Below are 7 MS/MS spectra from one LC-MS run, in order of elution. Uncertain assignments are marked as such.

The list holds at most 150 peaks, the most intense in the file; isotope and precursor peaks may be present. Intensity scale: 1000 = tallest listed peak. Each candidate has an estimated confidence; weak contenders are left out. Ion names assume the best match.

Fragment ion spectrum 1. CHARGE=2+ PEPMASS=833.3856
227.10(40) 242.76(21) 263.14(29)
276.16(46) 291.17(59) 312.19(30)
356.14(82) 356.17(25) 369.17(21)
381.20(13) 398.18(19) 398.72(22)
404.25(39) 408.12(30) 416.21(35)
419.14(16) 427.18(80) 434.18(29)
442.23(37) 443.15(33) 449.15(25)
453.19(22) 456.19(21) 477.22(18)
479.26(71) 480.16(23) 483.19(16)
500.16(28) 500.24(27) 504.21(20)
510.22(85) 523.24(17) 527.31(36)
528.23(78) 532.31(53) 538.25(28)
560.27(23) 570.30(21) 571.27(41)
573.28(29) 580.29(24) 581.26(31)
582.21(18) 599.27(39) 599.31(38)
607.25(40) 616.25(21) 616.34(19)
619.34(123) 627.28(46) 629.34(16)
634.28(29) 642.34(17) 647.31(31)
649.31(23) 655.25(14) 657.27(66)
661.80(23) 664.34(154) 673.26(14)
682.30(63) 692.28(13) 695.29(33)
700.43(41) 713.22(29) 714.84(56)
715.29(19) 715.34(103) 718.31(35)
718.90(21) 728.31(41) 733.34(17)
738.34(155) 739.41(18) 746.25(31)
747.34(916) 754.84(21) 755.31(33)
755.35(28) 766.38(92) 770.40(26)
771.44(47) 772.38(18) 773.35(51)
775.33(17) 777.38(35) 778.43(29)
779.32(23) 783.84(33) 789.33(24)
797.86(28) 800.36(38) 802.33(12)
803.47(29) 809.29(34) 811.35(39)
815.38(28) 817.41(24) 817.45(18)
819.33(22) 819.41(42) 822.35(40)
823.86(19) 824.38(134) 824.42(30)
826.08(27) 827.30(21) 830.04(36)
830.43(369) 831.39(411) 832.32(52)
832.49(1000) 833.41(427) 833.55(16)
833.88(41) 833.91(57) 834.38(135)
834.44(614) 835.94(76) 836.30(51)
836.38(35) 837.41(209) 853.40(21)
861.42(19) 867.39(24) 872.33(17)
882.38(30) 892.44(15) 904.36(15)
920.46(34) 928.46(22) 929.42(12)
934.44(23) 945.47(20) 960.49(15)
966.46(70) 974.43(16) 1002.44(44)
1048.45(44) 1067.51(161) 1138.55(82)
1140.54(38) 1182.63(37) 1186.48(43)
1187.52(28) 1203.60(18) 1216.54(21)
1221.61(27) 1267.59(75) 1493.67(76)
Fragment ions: 227.10 PE internal, 291.17 y3, 356.14 PEE internal, 404.25 y4, 427.18 PEEA internal, 500.24 a5, 510.22 b5-H2O, 528.23 b5, 532.31 y5, 571.27 a6, 581.26 b6-H2O, 599.27 b6, 619.34 y6, 657.27 PEEATE internal, 682.30 b7-H2O, 738.34 y14-H2O 2+, 747.34 y14 2+, 766.38 y7, 797.86 y15 2+, 811.35 b8-H2O, 819.41 y8-H2O, 824.38 p-H2O 2+, 837.41 y8, 882.38 b9-H2O, 966.46 y9, 1067.51 y10, 1138.55 y11, 1267.59 y12, 1493.67 y14
Peptide: ATPEEATEAM[Oxidation]SQLSGK, confident, 99%
Mods: oxidation on M10
Peptide ends: one end was not made by the enzyme

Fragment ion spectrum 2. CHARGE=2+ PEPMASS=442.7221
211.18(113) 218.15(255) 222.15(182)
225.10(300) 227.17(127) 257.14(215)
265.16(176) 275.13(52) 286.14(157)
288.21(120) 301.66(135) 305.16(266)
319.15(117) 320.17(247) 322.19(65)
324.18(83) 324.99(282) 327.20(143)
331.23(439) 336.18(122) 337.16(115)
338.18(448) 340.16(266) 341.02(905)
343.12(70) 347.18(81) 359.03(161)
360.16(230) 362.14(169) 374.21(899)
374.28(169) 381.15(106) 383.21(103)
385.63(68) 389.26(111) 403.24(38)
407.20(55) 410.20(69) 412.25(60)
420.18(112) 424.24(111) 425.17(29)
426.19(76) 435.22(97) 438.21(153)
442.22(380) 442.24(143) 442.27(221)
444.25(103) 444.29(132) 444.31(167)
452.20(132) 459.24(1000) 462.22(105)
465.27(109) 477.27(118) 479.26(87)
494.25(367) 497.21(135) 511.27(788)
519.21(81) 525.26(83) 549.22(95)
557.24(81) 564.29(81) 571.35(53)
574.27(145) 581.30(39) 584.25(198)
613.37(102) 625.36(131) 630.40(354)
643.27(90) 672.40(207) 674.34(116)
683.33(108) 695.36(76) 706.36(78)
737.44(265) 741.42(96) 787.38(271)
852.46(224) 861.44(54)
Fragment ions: 305.16 y2-NH3, 322.19 y2, 426.19 b4, 459.24 y3, 557.24 y4-NH3, 574.27 y4, 787.38 y6
Peptide: PNVDHFR, tentative, 45%

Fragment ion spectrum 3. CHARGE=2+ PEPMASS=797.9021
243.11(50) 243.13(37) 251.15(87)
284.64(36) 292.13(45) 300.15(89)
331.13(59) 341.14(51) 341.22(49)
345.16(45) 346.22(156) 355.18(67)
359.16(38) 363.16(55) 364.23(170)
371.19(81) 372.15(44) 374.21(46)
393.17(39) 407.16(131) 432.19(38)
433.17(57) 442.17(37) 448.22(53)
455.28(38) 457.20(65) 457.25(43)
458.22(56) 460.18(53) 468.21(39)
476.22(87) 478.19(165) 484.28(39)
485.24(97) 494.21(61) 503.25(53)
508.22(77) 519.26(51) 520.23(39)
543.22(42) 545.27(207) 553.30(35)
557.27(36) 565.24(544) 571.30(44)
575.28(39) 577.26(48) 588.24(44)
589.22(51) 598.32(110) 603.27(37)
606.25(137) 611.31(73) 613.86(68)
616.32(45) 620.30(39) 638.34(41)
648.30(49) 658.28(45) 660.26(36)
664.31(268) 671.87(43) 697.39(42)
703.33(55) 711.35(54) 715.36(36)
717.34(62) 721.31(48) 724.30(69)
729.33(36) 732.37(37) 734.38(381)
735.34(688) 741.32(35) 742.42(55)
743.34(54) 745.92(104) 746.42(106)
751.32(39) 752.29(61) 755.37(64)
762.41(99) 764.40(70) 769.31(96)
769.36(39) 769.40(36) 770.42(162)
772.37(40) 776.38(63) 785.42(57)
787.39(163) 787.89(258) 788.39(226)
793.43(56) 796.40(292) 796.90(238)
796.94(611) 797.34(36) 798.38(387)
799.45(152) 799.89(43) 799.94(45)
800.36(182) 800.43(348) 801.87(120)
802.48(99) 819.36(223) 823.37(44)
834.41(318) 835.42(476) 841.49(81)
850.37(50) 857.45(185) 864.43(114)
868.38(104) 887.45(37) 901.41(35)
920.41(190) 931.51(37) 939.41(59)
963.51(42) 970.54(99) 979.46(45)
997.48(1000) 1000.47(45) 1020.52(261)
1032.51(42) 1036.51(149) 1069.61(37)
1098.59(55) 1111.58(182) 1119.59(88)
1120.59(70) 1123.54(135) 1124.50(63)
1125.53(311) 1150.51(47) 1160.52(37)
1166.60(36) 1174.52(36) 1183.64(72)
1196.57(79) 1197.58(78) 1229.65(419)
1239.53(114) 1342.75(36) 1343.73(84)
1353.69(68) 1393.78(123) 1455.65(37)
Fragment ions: 345.16 b3-H2O, 363.16 b3, 448.22 y3, 494.21 b4, 545.27 y4, 717.34 b6-H2O, 732.37 y12 2+, 735.34 b6, 770.42 y6, 787.39 p-H2O 2+, 787.89 p-NH3 2+, 788.39 p-NH3 2+ isotope, 796.40 p 2+, 796.90 p 2+ isotope, 857.45 y7, 901.41 b8-H2O, 970.54 y8, 1098.59 y9, 1229.65 y10
Peptide: QSFMQLSPKPWDK via the M+3 peak, confident, 99%
Mods: none

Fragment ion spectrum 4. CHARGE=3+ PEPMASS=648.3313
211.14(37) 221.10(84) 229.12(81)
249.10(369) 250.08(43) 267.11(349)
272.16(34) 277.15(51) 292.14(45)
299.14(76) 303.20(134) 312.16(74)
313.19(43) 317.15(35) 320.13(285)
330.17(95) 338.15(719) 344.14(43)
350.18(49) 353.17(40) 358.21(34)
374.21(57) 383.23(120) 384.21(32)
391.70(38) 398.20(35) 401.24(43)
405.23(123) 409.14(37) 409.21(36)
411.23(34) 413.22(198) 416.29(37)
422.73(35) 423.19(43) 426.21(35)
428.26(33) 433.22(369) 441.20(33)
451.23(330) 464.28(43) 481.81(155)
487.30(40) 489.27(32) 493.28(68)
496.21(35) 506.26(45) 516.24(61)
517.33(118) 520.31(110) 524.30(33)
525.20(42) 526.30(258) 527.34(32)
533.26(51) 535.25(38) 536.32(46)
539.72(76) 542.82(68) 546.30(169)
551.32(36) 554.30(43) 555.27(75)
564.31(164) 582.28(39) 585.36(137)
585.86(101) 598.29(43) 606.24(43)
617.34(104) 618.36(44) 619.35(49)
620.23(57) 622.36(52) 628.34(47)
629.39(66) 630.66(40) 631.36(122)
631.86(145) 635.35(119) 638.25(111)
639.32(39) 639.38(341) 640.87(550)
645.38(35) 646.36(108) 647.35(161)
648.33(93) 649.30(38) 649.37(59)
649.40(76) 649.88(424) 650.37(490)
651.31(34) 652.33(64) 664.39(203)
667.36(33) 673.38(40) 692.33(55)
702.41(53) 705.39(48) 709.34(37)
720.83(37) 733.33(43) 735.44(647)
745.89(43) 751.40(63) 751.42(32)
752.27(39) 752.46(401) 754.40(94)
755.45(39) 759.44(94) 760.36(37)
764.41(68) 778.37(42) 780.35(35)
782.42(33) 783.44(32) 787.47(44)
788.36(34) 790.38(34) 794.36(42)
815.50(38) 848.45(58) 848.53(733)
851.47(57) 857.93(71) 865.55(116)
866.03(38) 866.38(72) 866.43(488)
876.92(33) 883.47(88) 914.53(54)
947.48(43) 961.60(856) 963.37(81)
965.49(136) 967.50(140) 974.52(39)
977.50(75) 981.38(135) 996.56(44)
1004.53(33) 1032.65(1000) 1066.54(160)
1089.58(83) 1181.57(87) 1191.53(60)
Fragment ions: 358.21 b3, 409.14 KC[Trioxidation]E internal, 413.22 y3, 441.20 LDDP internal, 481.81 y8 2+, 493.28 LIHE internal, 526.30 y4, 539.72 b9 2+, 620.23 b5-H2O, 622.36 y5-NH3, 638.25 b5, 639.38 y5, 709.34 b12 2+, 733.33 b6-H2O, 735.44 y6-NH3, 752.46 y6, 848.45 y14-H2O 2+, 848.53 y7-NH3, 865.55 y7, 963.37 b8-H2O, 981.38 b8, 1191.53 b10
Peptide: TQKC[Trioxidation]ELDDPLILIHEK, doubtful, 35%

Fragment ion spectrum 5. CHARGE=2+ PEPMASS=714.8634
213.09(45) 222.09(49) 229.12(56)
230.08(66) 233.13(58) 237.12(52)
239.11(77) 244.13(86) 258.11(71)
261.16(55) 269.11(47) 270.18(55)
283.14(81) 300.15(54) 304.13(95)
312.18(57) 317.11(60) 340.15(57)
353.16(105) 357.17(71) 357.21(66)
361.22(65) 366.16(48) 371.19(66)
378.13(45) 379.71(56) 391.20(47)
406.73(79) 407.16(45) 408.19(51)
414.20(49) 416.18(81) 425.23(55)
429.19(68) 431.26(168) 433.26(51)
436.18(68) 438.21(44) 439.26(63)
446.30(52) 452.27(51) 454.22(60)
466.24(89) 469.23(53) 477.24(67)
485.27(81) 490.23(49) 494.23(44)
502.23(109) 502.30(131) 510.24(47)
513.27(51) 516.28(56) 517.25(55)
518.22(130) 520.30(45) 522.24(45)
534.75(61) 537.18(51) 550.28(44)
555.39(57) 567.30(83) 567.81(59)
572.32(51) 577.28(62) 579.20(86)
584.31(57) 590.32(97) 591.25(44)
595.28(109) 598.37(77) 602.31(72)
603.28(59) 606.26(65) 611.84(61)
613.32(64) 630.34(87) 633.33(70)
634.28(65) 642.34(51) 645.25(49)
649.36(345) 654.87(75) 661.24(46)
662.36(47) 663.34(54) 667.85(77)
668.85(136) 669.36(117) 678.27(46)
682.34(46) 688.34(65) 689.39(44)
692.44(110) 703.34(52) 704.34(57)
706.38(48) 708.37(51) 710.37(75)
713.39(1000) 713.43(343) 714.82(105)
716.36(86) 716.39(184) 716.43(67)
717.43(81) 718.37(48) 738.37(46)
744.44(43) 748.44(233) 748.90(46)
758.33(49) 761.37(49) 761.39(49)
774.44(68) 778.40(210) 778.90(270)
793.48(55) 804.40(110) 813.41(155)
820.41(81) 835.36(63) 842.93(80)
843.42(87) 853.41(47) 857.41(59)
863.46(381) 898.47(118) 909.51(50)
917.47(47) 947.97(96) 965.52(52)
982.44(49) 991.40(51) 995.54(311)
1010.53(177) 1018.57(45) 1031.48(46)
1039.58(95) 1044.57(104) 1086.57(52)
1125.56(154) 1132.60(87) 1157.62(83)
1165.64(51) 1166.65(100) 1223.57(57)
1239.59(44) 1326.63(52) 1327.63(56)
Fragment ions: 244.13 y2-NH3, 261.16 y2, 283.14 b3-H2O, 317.11 SND internal, 357.21 y3-NH3, 378.13 DFD internal, 416.18 b4, 431.26 y4, 485.27 y5-NH3, 502.30 y5, 649.36 y6, 661.24 b6-NH3, 678.27 b6, 748.44 y7, 863.46 y8, 1010.53 y9, 1125.56 y10, 1239.59 y11, 1326.63 y12, 1327.63 y12 isotope
Peptide: VSNDFDVFAGLNK via the M+3 peak, fairly confident, 90%
Mods: none

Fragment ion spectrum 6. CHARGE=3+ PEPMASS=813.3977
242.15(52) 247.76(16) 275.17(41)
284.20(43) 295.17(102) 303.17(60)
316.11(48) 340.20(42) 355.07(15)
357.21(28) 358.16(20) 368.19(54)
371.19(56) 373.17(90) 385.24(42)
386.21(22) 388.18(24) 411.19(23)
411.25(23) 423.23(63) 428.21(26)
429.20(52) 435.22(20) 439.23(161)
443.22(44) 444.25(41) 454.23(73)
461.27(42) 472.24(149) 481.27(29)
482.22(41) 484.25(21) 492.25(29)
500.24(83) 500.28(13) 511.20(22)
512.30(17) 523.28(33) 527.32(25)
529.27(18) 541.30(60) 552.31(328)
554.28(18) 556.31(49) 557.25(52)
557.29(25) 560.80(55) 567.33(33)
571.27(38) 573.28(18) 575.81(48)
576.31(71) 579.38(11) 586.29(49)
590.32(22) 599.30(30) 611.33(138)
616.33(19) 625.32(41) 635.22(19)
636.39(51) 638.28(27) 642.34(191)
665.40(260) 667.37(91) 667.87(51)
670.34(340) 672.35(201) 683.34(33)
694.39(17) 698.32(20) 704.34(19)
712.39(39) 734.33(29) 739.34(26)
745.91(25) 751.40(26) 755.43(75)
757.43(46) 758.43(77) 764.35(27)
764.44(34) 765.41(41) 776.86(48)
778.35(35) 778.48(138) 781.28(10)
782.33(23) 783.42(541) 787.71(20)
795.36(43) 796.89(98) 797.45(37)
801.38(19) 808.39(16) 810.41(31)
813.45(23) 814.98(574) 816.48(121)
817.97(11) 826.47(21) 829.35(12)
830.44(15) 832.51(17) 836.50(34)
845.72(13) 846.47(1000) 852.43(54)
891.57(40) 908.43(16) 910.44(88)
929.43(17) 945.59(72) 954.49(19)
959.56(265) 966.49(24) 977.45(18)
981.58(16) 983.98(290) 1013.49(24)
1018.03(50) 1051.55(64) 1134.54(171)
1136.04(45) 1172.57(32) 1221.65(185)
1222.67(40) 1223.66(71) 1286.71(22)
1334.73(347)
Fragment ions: 373.17 b4, 444.25 a5, 454.23 b5-H2O, 472.24 b5, 557.29 y4-H2O, 586.29 y10 2+, 672.35 y5, 734.33 b7, 910.44 y16 2+, 983.98 y17 2+, 1013.49 y8, 1134.54 y20 2+
Peptide: AVSDVFDITGYVTGFGHPDWVR, fairly confident, 85%
Mods: none
Peptide ends: one end was not made by the enzyme

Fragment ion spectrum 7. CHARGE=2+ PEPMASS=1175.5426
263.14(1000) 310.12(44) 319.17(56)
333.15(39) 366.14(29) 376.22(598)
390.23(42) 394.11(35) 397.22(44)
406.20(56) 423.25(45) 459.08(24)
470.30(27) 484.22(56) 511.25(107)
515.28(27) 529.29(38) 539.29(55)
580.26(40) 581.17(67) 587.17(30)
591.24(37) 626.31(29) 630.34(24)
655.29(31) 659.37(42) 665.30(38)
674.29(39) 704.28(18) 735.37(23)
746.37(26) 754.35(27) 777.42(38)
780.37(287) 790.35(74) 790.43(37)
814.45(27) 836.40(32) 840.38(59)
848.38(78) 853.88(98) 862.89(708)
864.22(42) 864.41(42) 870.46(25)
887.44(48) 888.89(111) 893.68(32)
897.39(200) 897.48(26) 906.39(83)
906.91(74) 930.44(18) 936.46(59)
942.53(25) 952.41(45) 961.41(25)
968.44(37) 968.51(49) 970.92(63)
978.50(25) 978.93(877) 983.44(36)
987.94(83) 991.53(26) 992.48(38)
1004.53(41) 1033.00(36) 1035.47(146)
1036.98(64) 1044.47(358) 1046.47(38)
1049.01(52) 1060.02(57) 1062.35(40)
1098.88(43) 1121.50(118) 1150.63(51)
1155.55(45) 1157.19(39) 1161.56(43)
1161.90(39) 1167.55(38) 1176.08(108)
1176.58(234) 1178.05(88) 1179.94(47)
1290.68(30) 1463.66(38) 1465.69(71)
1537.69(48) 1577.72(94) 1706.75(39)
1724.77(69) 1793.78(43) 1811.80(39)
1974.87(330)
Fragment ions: 263.14 y2, 376.22 y3, 397.22 b3, 539.29 y4, 780.37 b7, 887.44 y7, 1463.66 b13, 1577.72 b14, 1706.75 b15-H2O, 1724.77 b15, 1793.78 b16-H2O, 1811.80 b16, 1974.87 b17
Peptide: WPLDGPNPNETNQNFSYLPF, fairly confident, 90%
Mods: none
Peptide ends: one end was not made by the enzyme

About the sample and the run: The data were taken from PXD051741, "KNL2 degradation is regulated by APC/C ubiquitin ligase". Sample organism: Arabidopsis thaliana. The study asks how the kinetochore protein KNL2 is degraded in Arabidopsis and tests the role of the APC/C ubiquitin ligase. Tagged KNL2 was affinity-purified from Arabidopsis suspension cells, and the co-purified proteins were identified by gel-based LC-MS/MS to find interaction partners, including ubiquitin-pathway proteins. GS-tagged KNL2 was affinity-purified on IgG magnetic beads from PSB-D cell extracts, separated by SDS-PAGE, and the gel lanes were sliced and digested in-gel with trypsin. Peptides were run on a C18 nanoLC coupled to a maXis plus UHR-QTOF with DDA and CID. Sample conditions: extract: IgG bead affinity purification, in-gel tryptic digest. The peptides result from digestion with trypsin. Source instrument: maXis.